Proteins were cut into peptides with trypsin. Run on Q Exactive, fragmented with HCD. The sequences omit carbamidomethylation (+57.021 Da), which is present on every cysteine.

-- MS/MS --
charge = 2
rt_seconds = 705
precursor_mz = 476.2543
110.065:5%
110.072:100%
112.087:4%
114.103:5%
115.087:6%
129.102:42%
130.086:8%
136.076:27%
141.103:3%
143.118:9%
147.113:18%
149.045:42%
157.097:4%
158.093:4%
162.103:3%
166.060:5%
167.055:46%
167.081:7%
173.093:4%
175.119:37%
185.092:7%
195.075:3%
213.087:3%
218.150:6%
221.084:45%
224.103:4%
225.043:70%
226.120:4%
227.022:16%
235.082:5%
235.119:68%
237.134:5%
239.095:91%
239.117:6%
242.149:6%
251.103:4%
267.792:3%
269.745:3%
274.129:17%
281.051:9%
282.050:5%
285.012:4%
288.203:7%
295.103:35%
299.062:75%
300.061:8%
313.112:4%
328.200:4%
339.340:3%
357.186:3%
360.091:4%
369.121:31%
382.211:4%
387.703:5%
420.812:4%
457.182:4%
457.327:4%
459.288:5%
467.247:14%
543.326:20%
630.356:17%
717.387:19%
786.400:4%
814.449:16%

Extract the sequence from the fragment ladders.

The precursor at m/z 476.2543, charge 2+, has a neutral mass of 950.494 Da.

y series (read from the C-terminus; start 19.018, water plus a proton):
y1 175.119: +156.101 = R
y2 288.203: +113.084 = L/I
y? 543.326: +255.123 = a gap, left open
y? 630.356: +87.030 = S
y? 717.387: +87.031 = S
y? 814.449: +97.062 = P
From: last y ion; to: whole peptide (MH+); difference: 137.05 = H

From these steps alone: HPSS{255.123}LR. Each L may be isoleucine.

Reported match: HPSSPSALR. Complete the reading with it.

PSA accounts for the 255.123 gap (calc. 255.122).
The whole peptide comes to 950.493 Da, against 950.494 measured.

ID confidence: 99%
Assignments: 110.072: Imm-H, 235.119: b2, 175.119: y1, 543.326: y5, 717.387: y7, 630.356: y6, 814.449: y8, 467.247: parent-H2O 2+, 288.203: y2, 158.093: y1-NH3, 112.087: Imm-R-NH3